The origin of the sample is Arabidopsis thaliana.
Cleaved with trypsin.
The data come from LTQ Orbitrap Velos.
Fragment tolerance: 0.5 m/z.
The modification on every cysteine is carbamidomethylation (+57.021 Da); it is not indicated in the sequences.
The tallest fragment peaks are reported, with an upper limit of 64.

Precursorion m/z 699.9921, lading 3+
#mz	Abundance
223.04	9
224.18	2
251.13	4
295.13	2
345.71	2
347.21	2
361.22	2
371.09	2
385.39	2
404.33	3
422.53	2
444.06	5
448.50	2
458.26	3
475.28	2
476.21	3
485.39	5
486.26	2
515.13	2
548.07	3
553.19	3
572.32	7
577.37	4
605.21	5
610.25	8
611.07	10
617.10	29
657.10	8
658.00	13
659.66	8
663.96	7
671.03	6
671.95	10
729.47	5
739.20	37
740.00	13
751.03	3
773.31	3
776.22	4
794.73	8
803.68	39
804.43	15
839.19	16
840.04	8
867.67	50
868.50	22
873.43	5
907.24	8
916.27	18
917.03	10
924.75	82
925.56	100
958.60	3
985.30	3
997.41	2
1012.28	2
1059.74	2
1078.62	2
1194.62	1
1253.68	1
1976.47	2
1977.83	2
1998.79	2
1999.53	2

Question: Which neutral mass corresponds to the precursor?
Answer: Neutral mass: 2096.954 Da; formula: (m/z − 1.00728) × 3.

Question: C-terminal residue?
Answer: Arginine [R].

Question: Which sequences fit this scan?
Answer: SYNGAEYNDVVGKEPNWR
How sure: firm
Close rivals: -

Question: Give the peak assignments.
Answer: {"a2": 223.04, "b2": 251.13, "y2": 361.22, "b4-H2O": 404.33, "y7^2+": 444.06, "y3-NH3": 458.26, "b5-NH3": 476.21, "y4": 572.32, "b6-NH3": 605.21, "y16-H2O^3+ or y16-NH3^3+": 611.07, "y16^3+": 617.10, "y17^3+": 671.03, "y12^2+": 739.20, "y13-H2O^2+ or y13-NH3^2+": 794.73, "y13^2+": 803.68, "y14^2+": 839.19, "y15^2+": 867.67, "y16-NH3^2+": 916.27, "y16^2+": 924.75, "y8": 985.30}

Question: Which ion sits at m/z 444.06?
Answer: Identity of m/z 444.06: y7^2+ - the last 7 residues (GKEPNWR), charge 2+.

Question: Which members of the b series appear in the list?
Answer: b2.

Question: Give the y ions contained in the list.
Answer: y2, y4, y7, y8, y12, y13, y14, y15, y16 and y17.

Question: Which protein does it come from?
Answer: Flowering time control protein FPA (FPA, Q8LPQ9), residues 333 to 350; the same sequence is also encoded elsewhere (other genes: 3).